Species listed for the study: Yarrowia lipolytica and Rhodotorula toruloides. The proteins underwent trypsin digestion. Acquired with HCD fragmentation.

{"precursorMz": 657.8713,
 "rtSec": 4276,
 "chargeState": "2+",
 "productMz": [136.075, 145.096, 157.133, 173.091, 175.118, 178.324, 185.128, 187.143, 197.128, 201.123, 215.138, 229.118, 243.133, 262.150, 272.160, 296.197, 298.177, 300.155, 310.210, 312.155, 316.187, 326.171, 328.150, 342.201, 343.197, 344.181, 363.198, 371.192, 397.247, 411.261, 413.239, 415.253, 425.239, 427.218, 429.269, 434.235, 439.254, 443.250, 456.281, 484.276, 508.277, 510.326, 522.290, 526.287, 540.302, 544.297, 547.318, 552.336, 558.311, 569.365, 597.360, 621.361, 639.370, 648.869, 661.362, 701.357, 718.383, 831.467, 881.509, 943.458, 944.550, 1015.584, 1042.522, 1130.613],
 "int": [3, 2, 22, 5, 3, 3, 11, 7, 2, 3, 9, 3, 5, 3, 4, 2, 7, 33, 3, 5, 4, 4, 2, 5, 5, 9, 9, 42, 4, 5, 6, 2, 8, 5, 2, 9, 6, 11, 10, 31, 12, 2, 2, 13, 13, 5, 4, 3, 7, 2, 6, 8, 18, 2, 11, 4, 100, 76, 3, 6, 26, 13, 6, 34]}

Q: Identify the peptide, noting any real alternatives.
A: AIDALLGNLATSR (prob. 0.99)

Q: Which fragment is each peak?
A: 718.383 = y7, 831.467 = y8, 371.192 = b4, 1130.613 = y11, 300.155 = b3, 484.276 = b5, 944.550 = y9, 157.133 = a2, 1015.584 = y10, 185.128 = b2, 661.362 = y6, 456.281 = a5, 434.235 = y4, 363.198 = y3, 413.239 = int. IDAL, 597.360 = b6, 343.197 = a4, 173.091 = int. AT, 701.357 = y7-NH3, 547.318 = y5, 272.160 = a3, 229.118 = int. ID, 201.123 = int. ID-CO, 881.509 = b9, 175.118 = y1, 262.150 = y2, 145.096 = int. AT-CO, 648.869 = precursor-H2O²⁺, 569.365 = a6

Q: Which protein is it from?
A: phosphoinositide 5-phosphatase (Rt10032_c08g3646, A0A511KGX8, Rhodotorula toruloides), residues 587 to 599 (other genes whose proteins hold it: 3).

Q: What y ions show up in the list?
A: y1, y2, y3, y4, y5, y6, y7, y8, y9, y10 and y11.

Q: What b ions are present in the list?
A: b2, b3, b4, b5, b6 and b9.

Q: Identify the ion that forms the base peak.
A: Peak at m/z 718.383, assigned y7: the last 7 residues (GNLATSR), charge 1+.